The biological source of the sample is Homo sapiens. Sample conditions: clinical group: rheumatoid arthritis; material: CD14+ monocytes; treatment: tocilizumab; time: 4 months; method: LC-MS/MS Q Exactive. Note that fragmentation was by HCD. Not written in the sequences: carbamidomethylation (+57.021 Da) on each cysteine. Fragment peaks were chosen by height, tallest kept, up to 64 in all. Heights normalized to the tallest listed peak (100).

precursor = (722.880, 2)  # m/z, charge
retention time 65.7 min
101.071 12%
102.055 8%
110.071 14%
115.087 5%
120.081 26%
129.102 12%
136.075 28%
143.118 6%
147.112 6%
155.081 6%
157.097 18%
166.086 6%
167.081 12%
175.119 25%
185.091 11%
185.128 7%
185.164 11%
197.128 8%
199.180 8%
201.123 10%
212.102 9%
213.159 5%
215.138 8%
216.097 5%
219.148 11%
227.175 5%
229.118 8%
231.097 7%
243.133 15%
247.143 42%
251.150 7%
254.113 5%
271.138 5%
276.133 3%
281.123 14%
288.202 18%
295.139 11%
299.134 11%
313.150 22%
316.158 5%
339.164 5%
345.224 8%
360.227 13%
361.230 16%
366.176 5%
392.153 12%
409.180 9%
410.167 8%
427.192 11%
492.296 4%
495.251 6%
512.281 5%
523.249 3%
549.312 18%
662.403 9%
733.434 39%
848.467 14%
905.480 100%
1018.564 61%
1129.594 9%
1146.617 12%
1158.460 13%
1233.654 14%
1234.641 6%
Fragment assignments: 175.119 y1, 345.224 y3, 492.296 y4, 549.312 y5, 733.434 y7, 848.467 y8, 905.480 y9, 1018.564 y10, 1146.617 y11, 1233.654 y12, 212.102 b3, 299.134 b4, 427.192 b5, 1129.594 y11-NH3, 281.123 b4-H2O, 409.180 b5-H2O, 410.167 b5-NH3, 523.249 b6-NH3, 271.138 a4, 155.081 internal-GP, 157.097 internal-PS-CO, 167.081 internal-PS-H2O, 185.091 internal-PS, 185.128 internal-AL, 216.097 internal-SQ, 276.133 internal-GFA, 295.139 internal-PSQ-H2O, 313.150 internal-PSQ, 101.071 imm Q, 120.081 imm F
Sequence: GGPSQIGDALGFAVR 99%
Elemental formula: C63H101N19O20; Calculated mass: 1443.7470 Da; Protein: von Willebrand factor (VWF, P04275); Organism: Homo sapiens; Measured neutral mass: 1443.745 Da